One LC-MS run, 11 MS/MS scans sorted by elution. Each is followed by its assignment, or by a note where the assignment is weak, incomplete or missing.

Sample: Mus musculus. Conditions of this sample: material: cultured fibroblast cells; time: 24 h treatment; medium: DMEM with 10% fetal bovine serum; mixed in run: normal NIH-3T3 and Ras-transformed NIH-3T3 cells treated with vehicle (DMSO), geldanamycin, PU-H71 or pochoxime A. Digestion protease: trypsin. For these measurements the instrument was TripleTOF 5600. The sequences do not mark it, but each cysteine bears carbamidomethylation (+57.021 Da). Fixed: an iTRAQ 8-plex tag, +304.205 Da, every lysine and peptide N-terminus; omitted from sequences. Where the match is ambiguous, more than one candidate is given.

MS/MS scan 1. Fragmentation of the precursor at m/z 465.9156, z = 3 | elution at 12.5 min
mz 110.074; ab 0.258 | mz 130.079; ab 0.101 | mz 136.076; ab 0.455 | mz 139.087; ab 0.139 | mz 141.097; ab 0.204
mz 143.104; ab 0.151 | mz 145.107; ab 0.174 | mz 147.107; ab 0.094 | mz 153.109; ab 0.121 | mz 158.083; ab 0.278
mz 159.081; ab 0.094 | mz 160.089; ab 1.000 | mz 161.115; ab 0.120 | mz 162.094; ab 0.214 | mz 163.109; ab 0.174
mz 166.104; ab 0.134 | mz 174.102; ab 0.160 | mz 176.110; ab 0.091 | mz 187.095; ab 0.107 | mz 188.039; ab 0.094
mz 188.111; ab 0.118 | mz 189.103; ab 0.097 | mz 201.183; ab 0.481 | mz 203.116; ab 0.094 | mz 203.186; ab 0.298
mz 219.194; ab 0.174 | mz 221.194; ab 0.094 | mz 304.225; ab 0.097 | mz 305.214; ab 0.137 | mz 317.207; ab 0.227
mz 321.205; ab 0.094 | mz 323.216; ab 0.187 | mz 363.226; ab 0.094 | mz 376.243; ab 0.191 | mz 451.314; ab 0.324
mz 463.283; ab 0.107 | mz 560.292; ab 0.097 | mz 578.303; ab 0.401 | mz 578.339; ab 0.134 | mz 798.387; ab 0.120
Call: ASDYGM(+15.99)K
P(correct): 0.90
Also possible: none
Precursor mass error: -5.4 ppm | Intensity explained: 21% | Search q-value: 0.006 | Residues the ladder does not order: S2-D3, Y4-G5
Identified fragments:
ion	m/z
Y immonium	136.076
b3	578.303
y1	451.314
b1	376.243
b5	798.387
b3-18	560.292

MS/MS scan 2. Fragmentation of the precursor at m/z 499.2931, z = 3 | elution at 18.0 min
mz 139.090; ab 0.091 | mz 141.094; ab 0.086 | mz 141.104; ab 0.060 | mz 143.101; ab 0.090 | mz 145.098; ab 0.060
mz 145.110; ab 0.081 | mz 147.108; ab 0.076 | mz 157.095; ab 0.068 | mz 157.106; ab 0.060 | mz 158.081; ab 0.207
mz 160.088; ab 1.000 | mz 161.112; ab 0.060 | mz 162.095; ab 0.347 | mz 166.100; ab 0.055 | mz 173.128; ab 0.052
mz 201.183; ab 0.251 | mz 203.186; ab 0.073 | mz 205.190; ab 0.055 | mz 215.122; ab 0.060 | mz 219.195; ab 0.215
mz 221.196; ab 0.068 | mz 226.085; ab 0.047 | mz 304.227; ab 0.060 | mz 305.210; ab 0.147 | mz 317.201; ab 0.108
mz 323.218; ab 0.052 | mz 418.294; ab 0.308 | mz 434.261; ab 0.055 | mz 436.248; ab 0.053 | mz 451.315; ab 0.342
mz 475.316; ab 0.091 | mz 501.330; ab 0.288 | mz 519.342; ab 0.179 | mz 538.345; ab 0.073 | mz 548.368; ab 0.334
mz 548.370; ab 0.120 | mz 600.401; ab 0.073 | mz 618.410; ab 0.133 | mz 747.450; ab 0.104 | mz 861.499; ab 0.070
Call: LTVENSPK
P(correct): 0.90
Also possible: none
Precursor mass error: -19.5 ppm | Intensity explained: 31% | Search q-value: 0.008 | Residues the ladder does not order: none
Identified fragments:
ion	m/z
y1	451.315
b1	418.294
b2-18	501.330
b2	519.342
cleaved tag	305.210
b3	618.410
y2	548.370
b4	747.450
b3-18	600.401
b5	861.499

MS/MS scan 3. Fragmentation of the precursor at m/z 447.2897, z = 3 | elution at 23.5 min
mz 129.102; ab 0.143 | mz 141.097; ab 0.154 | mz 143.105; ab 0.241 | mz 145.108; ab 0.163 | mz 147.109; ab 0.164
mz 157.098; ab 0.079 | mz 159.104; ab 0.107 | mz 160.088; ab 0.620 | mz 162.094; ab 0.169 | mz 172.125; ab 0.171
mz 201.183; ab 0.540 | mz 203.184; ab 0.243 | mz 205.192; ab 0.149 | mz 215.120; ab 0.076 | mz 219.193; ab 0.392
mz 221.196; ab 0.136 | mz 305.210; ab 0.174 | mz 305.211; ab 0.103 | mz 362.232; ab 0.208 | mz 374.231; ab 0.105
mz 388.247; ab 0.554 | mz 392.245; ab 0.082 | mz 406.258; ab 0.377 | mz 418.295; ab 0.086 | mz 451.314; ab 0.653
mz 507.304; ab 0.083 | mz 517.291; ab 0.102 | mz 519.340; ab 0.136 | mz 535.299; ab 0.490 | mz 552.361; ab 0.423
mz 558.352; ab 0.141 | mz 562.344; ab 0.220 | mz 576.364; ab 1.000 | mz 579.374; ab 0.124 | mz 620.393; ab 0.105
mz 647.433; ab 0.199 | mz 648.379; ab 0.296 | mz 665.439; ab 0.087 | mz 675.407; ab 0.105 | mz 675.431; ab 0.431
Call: TIGVITK
P(correct): 0.85
Also possible: none
Precursor mass error: -16.6 ppm | Intensity explained: 37% | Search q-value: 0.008 | Residues the ladder does not order: none
Identified fragments:
ion	m/z
b3	576.364
y1	451.314
b4	675.431
y2	552.361
b1	406.258
y3-18	647.433
cleaved tag	305.210
b3-18	558.352
b2	519.340
y3	665.439

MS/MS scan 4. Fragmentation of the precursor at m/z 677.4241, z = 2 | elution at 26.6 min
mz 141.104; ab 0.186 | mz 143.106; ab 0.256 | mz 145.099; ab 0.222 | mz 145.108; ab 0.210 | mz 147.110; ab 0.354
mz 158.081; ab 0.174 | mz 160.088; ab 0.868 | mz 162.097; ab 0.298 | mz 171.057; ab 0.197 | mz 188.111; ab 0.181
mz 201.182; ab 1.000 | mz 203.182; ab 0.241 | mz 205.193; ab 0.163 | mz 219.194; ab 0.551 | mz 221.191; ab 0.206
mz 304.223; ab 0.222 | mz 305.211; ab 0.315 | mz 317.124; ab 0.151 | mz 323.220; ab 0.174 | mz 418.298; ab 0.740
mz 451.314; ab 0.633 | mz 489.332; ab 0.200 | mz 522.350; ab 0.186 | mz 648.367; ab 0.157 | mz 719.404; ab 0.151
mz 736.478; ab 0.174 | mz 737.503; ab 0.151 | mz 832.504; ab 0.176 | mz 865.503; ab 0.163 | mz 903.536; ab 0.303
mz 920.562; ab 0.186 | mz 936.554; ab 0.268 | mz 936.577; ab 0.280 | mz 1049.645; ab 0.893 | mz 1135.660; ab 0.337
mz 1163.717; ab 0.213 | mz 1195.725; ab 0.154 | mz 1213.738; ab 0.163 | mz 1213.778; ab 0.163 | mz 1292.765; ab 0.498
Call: LAETLAK
P(correct): 0.75
Also possible: none
Identified fragments:
ion	m/z
b1	418.298
y1	451.314
cleaved tag	305.211
b6	903.536
y6	936.577
b2	489.332
y2	522.350
b5	832.504
y4	736.478

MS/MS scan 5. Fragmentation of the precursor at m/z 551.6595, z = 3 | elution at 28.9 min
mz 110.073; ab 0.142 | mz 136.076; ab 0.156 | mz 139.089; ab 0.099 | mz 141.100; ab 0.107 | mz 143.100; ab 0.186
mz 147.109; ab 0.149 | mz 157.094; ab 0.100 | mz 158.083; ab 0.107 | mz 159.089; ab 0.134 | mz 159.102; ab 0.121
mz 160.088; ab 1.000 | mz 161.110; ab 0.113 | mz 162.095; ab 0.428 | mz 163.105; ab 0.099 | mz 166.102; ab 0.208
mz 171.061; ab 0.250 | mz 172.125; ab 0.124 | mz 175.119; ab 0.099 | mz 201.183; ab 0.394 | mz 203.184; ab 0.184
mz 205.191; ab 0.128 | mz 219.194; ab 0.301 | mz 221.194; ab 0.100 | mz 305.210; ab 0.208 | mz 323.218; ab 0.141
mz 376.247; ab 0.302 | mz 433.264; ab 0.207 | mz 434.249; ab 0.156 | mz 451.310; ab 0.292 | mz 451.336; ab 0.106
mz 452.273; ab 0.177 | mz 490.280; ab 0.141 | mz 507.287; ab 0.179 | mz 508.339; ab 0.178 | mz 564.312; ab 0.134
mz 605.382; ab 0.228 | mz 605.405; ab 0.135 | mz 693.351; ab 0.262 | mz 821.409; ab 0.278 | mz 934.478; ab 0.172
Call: unassigned

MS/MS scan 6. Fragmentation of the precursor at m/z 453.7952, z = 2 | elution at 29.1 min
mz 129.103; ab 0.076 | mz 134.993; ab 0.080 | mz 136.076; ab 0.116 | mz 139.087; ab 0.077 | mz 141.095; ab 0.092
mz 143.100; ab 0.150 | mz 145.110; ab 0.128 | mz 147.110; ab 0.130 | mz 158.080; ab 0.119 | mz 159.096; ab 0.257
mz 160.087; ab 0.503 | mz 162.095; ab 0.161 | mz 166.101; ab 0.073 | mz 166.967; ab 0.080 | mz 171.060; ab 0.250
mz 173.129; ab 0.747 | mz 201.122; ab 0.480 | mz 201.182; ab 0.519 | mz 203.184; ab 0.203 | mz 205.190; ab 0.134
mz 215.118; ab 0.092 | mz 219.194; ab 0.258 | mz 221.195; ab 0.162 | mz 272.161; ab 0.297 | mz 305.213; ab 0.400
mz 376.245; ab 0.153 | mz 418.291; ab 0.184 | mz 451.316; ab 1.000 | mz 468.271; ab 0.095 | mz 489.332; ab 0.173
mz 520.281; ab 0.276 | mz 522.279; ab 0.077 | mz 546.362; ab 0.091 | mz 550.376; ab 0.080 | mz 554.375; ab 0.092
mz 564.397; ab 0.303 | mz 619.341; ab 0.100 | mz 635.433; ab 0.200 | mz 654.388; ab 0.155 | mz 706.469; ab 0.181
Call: no peptide assigned

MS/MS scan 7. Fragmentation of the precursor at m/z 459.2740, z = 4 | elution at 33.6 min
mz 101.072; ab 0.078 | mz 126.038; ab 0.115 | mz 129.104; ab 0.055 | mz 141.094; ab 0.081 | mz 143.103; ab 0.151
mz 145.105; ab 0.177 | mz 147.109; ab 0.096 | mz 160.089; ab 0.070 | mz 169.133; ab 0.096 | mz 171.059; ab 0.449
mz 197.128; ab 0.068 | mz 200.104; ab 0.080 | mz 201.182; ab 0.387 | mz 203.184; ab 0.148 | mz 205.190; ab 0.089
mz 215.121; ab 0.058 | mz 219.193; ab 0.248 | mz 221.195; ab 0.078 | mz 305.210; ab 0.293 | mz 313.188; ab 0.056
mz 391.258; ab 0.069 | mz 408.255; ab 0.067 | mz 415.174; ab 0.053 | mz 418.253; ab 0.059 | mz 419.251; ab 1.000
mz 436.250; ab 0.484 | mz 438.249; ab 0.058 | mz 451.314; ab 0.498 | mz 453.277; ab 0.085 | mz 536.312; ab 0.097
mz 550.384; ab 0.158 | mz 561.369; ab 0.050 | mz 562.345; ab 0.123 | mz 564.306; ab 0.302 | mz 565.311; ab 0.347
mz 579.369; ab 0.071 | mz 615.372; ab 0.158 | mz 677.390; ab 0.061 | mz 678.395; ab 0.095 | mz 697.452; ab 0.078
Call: no reliable match

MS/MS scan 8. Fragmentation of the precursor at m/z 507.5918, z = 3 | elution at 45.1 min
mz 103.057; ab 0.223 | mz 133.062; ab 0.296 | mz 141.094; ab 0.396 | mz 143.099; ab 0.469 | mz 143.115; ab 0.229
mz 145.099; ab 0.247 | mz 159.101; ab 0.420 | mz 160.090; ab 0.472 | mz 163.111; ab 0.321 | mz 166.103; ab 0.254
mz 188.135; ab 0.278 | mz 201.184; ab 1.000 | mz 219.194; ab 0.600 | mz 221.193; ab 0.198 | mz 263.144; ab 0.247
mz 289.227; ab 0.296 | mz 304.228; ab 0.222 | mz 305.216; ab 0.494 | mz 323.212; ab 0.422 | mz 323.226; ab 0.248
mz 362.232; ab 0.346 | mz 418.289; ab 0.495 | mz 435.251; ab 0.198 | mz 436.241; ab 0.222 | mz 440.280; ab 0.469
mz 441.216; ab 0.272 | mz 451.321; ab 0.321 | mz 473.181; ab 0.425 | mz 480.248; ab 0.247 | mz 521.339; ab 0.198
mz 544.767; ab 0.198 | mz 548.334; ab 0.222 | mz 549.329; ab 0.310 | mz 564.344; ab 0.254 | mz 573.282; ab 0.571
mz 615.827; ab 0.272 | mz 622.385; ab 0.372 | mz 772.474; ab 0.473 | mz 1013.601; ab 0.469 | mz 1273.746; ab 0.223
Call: not identified

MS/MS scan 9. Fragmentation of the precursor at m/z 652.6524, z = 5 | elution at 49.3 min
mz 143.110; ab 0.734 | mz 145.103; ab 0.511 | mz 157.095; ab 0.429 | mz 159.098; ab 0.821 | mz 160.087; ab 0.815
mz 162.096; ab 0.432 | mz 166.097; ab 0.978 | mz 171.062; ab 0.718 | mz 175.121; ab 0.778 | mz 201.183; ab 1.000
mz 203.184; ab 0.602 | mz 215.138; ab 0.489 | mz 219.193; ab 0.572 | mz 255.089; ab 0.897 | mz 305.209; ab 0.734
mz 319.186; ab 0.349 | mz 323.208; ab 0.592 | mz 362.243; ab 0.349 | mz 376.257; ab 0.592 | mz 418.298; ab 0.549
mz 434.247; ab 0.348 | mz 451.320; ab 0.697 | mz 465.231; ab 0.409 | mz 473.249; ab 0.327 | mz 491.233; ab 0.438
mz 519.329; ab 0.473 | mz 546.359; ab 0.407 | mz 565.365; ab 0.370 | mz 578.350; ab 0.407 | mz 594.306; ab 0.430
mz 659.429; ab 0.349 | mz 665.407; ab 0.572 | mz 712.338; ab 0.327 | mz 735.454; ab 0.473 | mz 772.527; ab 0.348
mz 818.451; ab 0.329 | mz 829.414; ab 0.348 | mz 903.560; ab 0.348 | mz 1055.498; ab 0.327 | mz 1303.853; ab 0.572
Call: unidentified

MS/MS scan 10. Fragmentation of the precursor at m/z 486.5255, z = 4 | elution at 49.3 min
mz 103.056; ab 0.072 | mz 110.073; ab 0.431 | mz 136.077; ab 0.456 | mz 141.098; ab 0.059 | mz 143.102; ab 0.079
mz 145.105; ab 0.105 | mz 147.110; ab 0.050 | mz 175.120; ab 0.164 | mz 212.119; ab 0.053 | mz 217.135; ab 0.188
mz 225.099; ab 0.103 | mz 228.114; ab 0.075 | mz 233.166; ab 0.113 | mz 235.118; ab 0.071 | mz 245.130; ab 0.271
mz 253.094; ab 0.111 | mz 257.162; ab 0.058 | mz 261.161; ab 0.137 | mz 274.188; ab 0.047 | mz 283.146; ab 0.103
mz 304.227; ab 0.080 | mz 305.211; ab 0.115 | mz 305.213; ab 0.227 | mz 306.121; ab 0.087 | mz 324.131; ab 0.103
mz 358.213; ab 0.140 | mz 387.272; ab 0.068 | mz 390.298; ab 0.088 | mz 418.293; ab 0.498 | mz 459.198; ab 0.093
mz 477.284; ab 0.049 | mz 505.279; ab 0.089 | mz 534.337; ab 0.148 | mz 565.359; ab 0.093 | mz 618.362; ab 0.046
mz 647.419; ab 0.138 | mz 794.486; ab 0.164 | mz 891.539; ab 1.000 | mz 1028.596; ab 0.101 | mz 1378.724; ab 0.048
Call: not identified

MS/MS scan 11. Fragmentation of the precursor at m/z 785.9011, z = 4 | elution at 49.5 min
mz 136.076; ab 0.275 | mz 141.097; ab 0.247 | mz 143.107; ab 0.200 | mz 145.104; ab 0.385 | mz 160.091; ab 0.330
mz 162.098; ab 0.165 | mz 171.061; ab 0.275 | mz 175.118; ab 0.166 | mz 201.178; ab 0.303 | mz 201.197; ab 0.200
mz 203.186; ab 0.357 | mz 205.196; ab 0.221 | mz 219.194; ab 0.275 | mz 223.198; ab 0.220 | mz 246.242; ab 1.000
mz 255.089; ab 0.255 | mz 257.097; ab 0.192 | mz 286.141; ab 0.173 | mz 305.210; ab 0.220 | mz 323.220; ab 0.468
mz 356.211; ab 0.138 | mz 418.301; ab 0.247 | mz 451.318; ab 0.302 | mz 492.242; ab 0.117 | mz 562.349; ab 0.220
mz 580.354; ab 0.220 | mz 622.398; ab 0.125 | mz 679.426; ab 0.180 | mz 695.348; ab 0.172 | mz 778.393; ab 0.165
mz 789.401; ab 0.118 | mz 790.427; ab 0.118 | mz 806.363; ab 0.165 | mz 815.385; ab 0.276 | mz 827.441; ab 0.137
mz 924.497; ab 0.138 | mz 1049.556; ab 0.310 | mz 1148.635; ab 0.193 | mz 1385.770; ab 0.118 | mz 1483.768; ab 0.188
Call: ILQSSSEVGYDAMLGDFVNMVEK
P(correct): 0.90
Also possible: none
Precursor mass error: -8.8 ppm | Intensity explained: 26% | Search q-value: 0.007 | Residues the ladder does not order: L2-E7, G9-D11, A12-V18, N19-M20
Identified fragments:
ion	m/z
b7	1049.556
y1	451.318
Y immonium	136.076
b1	418.301
cleaved tag	305.210
y2-18	562.349
y2	580.354
b8	1148.635
b11	1483.768
y3	679.426
y5	924.497